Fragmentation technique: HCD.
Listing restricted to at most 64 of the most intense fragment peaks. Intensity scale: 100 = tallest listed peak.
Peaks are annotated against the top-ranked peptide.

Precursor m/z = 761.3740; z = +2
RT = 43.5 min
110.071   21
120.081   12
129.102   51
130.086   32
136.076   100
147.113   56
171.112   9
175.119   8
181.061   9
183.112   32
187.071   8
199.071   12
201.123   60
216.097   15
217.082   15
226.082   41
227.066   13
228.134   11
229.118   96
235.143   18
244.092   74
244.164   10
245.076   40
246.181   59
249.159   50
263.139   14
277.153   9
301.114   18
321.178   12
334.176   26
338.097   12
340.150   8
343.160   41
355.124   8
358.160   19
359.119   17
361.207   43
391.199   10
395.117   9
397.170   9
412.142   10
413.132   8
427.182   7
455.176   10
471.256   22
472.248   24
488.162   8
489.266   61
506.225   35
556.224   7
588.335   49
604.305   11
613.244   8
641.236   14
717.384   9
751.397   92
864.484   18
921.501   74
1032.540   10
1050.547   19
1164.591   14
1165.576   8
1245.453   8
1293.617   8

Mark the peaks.
y1 = 147.11, y2 = 246.18, y3 = 361.21, y4 = 489.27, y5 = 588.34, y6 = 751.40, y7 = 864.48, y8 = 921.50, y9 = 1050.55, y10 = 1164.59, b2 = 229.12, b3 = 358.16, y1-H2O = 129.10, y1-NH3 = 130.09, y4-H2O = 471.26, y9-H2O = 1032.54, b3-H2O = 340.15, b4-NH3 = 455.18, b6-NH3 = 641.24, a2 = 201.12, int GI = 171.11, int EG = 187.07, int EN-CO = 216.10, int DE-CO = 217.08, int EN-H2O = 226.08, int DE-H2O = 227.07, int VQ = 228.13, int YV-CO = 235.14, int EN = 244.09, int DE = 245.08, int IY-CO = 249.16, int YV = 263.14, int IY = 277.15, int NEG = 301.11, int GIY = 334.18, int VQD = 343.16, int DEN = 359.12, int YVQ = 391.20, int DENE = 488.16, int YVQD = 506.23, immonium Y = 136.08

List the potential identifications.
LDENEGIYVQDVK (confidence 0.99)